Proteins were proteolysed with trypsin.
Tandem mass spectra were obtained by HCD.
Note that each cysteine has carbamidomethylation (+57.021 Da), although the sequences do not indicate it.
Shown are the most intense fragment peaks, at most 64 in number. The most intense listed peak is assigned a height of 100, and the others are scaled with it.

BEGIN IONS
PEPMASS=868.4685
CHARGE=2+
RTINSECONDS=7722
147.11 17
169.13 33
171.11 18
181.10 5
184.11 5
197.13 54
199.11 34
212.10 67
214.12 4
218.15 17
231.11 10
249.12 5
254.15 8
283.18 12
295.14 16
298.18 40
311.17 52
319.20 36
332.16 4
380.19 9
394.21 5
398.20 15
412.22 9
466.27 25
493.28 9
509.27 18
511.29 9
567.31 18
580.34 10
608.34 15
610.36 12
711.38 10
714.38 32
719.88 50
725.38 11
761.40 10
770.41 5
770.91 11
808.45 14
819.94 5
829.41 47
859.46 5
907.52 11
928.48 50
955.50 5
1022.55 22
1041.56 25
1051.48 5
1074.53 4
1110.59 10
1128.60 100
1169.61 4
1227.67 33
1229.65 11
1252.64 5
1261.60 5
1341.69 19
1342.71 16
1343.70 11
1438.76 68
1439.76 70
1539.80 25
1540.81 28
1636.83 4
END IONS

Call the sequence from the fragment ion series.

The precursor m/z of 868.4685 at charge 2+ translates to a neutral mass of 1734.922 Da.

y series, C-terminal residue first, counted from water plus a proton (19.018):
y1 147.11: +128.09 = K
y2 218.15: +71.04 = A
y3 319.20: +101.05 = T
y4 466.27: +147.07 = F
y5 567.31: +101.04 = T
y6 714.38: +147.07 = F
y7 829.41: +115.03 = D
y8 928.48: +99.07 = V
y9 1041.56: +113.08 = L/I
y10 1128.60: +87.04 = S
y11 1227.67: +99.07 = V
y13 1438.76: +211.09 = a gap consistent with N + P
y14 1539.80: +101.04 = T
Last y -> MH+ (whole peptide): 196.13 = a gap consistent with P + V

Take a proton (1.007) as the start and read the b series from the N-terminus:
b2 197.13: +196.12 = a gap consistent with P + V
b3 298.18: +101.05 = T
b5 509.27: +211.09 = a gap consistent with N + P
b6 608.34: +99.07 = V
b8 808.45: +200.11 = a gap consistent with L/I + S, or T + V
b9 907.52: +99.07 = V
b10 1022.55: +115.03 = D
b11 1169.61: +147.06 = F

Partial sequence: <gap 196.12>T<gap 211.09>VSLVDFTFTAK. L stands for leucine or isoleucine, which have the same mass.

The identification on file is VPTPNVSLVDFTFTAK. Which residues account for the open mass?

VP weighs 196.121, for the gap of 196.12.
PN weighs 211.096, for the gap of 211.09.
Total: 1734.919 Da calculated, 1734.922 Da from the precursor.

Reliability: 0.99
Peaks accounted for: 147.11 y1 | 169.13 a2 | 171.11 int(PT-CO) | 181.10 int(PT-H2O) | 184.11 int(PN-CO) | 197.13 b2 | 199.11 int(PT) | 212.10 int(PN) | 214.12 int(NV) | 218.15 y2 | 231.11 int(FT-H2O) | 249.12 int(FT) | 298.18 b3 | 311.17 int(PNV) | 319.20 y3 | 398.20 int(PNVS) | 412.22 int(TPNV) | 466.27 y4 | 509.27 b5 | 511.29 int(PNVSL) | 567.31 y5 | 580.34 a6 | 608.34 b6 | 610.36 int(PNVSLV) | 711.38 y13-NH3²⁺ | 714.38 y6 | 719.88 y13²⁺ | 761.40 y14-H2O²⁺ | 770.41 y14²⁺ | 808.45 b8 | 829.41 y7 | 859.46 precursor-H2O²⁺ | 907.52 b9 | 928.48 y8 | 1022.55 b10 | 1041.56 y9 | 1110.59 y10-H2O | 1128.60 y10 | 1169.61 b11 | 1227.67 y11 | 1252.64 b12-H2O | 1341.69 y12 | 1438.76 y13 | 1439.76 y13 13C | 1539.80 y14 | 1540.81 y14 13C | 1636.83 y15